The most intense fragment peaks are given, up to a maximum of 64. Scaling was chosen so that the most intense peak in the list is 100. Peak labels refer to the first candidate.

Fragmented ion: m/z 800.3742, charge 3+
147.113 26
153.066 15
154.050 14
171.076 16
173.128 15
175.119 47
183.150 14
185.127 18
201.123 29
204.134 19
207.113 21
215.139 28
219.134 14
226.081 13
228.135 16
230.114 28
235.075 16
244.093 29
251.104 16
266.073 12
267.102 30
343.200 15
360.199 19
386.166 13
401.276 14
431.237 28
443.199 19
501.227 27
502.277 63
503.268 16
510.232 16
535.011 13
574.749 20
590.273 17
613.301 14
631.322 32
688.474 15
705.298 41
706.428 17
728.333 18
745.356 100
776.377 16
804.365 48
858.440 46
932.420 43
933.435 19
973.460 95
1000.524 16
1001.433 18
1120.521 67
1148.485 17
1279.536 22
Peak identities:
175.119 → y1 +R
360.199 → y3 +AN
431.237 → y4 +A
502.277 → y5 +A
631.322 → y6 +E
745.356 → y7 +N
858.440 → y8 +L
973.460 → y9 +D
1120.521 → y10 +F
443.199 → b4
590.273 → b5 +F
705.298 → b6 +D
804.365 → b7 +V
932.420 → b8 +Q
510.232 → b9(2+) +S
613.301 → y6-H2O
728.333 → y7-NH3
1001.433 → b9-H2O
501.227 → b9-H2O(2+)
1148.485 → b10-H2O
574.749 → b10-H2O(2+)
207.113 → a2
776.377 → a7
226.081 → internal-NE-H2O
228.135 → internal-VQ
235.075 → internal-SM[+15.9949]
244.093 → internal-NE
386.166 → internal-NEAA
Peptide: SFAHFDVQSM[+15.9949]LFDLNEAAANR (confidence 99%)
PTMs: oxidation on M10 | Molecular formula: C105H155N29O34S | Calculated mass: 2398.1012 Da | Matched intensity: 68% | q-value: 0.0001 | Protein match: Signal-induced proliferation-associated 1-like protein 3 (SIPA1L3, O60292) | Species: Homo sapiens | Measured neutral mass: 2398.101 Da | Order taken from the database: S1-H4, M10-L11, A19-N20

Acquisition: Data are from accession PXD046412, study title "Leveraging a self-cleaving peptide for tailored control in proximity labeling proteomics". The analysed material came from Homo sapiens. The sample was digested using trypsin. Instrument: Q Exactive HF. Multiply charged fragments may be listed at their singly charged m/z, since the data were charge-deconvoluted.